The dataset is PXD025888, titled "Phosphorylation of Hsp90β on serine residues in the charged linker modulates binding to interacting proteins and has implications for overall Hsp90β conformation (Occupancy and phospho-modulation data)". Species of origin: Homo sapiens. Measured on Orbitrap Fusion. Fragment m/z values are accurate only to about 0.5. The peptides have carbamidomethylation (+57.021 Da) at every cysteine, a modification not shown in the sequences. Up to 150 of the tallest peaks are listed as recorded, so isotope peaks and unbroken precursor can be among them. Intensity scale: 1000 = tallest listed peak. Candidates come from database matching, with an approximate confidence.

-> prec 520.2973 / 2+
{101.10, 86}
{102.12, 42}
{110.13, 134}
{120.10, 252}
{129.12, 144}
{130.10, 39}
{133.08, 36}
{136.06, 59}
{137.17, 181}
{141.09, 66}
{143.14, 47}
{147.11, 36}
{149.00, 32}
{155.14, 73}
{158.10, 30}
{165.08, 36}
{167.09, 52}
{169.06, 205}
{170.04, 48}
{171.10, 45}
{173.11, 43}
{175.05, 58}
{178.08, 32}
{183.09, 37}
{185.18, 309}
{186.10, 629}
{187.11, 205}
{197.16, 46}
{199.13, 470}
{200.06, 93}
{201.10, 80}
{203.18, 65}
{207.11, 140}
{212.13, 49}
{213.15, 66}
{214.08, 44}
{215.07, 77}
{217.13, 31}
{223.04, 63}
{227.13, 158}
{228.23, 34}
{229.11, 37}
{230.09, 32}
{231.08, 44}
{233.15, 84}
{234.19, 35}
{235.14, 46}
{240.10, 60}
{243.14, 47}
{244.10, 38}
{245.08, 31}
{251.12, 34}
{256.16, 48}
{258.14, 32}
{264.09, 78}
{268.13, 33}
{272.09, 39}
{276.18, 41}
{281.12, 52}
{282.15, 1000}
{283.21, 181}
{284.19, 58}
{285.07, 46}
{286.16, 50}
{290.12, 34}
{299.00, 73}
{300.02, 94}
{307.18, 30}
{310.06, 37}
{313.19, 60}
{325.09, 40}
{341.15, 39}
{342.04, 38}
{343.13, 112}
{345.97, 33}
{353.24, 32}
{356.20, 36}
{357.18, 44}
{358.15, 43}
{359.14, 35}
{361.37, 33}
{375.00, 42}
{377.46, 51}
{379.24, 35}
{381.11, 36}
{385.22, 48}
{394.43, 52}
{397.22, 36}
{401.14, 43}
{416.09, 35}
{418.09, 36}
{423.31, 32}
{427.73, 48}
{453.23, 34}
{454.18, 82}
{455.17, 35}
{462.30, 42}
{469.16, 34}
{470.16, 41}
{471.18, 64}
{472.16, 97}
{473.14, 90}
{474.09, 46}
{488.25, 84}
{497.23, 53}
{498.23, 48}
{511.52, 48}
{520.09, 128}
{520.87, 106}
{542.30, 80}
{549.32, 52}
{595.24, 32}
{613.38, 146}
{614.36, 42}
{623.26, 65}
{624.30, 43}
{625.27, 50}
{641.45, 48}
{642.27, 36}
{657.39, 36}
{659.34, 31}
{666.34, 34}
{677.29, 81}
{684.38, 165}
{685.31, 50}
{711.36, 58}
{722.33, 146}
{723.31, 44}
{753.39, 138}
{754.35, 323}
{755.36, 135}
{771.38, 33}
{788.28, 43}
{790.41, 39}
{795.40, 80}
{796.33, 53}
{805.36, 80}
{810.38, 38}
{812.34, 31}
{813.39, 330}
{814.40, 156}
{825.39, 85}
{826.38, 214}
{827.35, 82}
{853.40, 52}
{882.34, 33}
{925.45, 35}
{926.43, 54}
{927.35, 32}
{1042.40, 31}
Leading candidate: LLEAAAQSTK(+8.01)
ID confidence: 0.99
Precursor mass error: -0.0 ppm | Bond coverage: 8 of 9 | From protein: Plectin (PLEC, Q15149) | Taxon: Homo sapiens | Neutral mass: 1038.580 Da | Residues whose order the peaks leave open: none
Fragment assignments:
| m/z | ion |
|---|---|
| 137.17 | y(1)-H2O |
| 155.14 | y(1) |
| 199.13 | a(2) |
| 227.13 | b(2) |
| 256.16 | y(2) |
| 343.13 | y(3) |
| 356.20 | b(3) |
| 453.23 | y(4)-H2O |
| 454.18 | y(4)-NH3 |
| 471.18 | y(4) |
| 542.30 | y(5) |
| 613.38 | y(6) |
| 614.36 | y(6) isotope |
| 666.34 | y(7)-H2O |
| 684.38 | y(7) |
| 685.31 | y(7) isotope |
| 795.40 | y(8)-H2O |
| 813.39 | y(8) |
| 814.40 | y(8) isotope |